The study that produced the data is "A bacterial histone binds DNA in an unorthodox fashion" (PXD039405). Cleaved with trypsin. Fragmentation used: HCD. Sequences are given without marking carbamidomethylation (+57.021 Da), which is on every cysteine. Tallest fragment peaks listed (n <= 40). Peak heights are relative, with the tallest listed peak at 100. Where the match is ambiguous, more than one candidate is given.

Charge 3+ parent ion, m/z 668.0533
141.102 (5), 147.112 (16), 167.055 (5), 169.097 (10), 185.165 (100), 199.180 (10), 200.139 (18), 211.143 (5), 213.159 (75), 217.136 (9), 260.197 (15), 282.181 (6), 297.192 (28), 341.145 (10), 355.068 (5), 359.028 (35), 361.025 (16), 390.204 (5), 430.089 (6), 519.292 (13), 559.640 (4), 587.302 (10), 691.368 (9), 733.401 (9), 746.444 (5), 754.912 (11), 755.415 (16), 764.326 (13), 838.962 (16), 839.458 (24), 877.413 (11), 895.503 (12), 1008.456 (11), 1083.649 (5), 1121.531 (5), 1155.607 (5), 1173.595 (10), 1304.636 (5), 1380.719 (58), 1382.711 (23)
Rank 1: VILPAKPQDFFEIMIIK - 99%
Mods: none | Formula: C97H156N20O23S | Precursor mass error: +0.4 ppm | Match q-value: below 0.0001
Fragment annotation:
141.102 5 int. PA-CO
147.112 16 y1
167.055 5 none
169.097 10 int. PA
185.165 100 a2
199.180 10 none
200.139 18 int. AK
211.143 5 int. LP
213.159 75 b2
217.136 9 none
260.197 15 y2
282.181 6 int. LPA
297.192 28 int. PAK
341.145 10 int. PQD
355.068 5 none
359.028 35 none
361.025 16 none
390.204 5 int. FEI
430.089 6 none
519.292 13 none
559.640 4 y14^3
587.302 10 none
691.368 9 none
733.401 9 none
746.444 5 y6
754.912 11 y12^2
755.415 16 y12^2 M+1
764.326 13 int. PQDFFE
838.962 16 y14^2
839.458 24 y14^2 M+1
877.413 11 none
895.503 12 y15^2
1008.456 11 none
1083.649 5 none
1121.531 5 none
1155.607 5 y9
1173.595 10 none
1304.636 5 none
1380.719 58 y11
1382.711 23 none